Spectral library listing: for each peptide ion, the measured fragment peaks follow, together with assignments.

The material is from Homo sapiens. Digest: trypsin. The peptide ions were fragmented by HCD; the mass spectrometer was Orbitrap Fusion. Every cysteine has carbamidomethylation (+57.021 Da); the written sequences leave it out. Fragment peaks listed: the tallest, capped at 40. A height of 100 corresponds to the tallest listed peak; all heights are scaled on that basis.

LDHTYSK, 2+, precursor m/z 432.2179
[173.411, 100%]
[129.102, 79%] y1-H2O
[136.075, 59%] Imm-Y
[147.112, 48%] y1
[750.342, 41%] y6
[110.071, 41%] Imm-H
[318.160, 38%] y5++
[120.080, 36%]
[130.086, 35%] y1-NH3
[175.119, 28%]
[375.673, 26%] y6++
[635.311, 26%] y5
[201.123, 20%] a2
[498.257, 20%] y4
[143.118, 18%]
[234.144, 17%] y2
[244.165, 17%]
[620.324, 16%]
[410.737, 16%]
[309.154, 14%] y5-H2O++
[467.225, 13%] b4
[597.813, 13%]
[423.211, 12%] p-H2O++
[429.245, 12%]
[239.113, 12%] internal HT
[832.419, 11%]
[253.093, 11%] internal DH
[732.330, 11%] y6-H2O
[355.717, 11%]
[262.176, 10%]
[215.138, 10%]
[229.118, 10%] b2
[157.133, 10%]
[749.373, 10%]
[570.774, 10%]
[397.206, 9%] y3
[218.150, 9%]
[467.840, 9%]
[262.151, 9%]
[366.668, 9%] y6-H2O++
Confidence: firm

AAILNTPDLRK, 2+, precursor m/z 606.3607
[129.102, 100%] y1-H2O
[843.465, 89%] y7
[256.165, 63%] b3
[956.550, 53%] y8
[628.376, 42%] y5
[173.416, 37%]
[729.424, 35%] y6
[621.811, 34%]
[822.450, 32%]
[478.778, 32%] y8++
[887.348, 31%]
[173.406, 30%]
[136.075, 30%]
[621.311, 27%]
[173.128, 26%]
[535.322, 23%] y9++
[416.297, 23%] y3
[173.092, 22%]
[147.113, 22%] y1
[145.097, 20%]
[120.080, 20%]
[623.844, 19%]
[235.118, 17%]
[816.444, 17%]
[216.097, 17%]
[343.233, 17%]
[301.186, 16%]
[596.841, 16%]
[856.457, 16%]
[724.284, 16%]
[199.180, 16%]
[213.159, 15%]
[826.441, 15%] y7-NH3
[1000.430, 15%]
[556.813, 14%]
[130.086, 14%] y1-NH3
[624.835, 14%]
[969.544, 14%]
[570.835, 14%] y10++
[185.164, 13%]
Confidence: firm

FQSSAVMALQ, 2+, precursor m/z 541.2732
[147.076, 100%] y1
[522.896, 66%]
[130.050, 34%] y1-NH3
[260.160, 33%] y2
[558.917, 26%]
[524.876, 22%]
[120.081, 17%] Imm-F
[620.302, 14%] b6
[822.378, 12%] b8
[276.134, 12%] b2
[580.319, 10%]
[751.342, 9%] b7
[542.887, 9%]
[173.408, 9%]
[136.076, 8%]
[183.149, 8%]
[706.845, 7%]
[706.344, 7%]
[462.237, 6%] y4
[804.367, 6%] b8-H2O
[345.176, 6%] internal SSAV
[506.867, 6%]
[679.386, 6%]
[165.102, 6%]
[547.253, 6%]
[719.872, 6%]
[243.133, 5%] y2-NH3
[670.824, 5%]
[173.417, 5%]
[272.171, 5%]
[521.234, 5%] b5
[476.215, 4%]
[529.242, 4%]
[203.085, 4%] internal MA
[602.292, 4%] b6-H2O
[691.338, 4%]
[331.197, 4%] y3
[157.133, 4%]
[363.166, 4%] b3
[316.168, 4%] internal MAL
Confidence: firm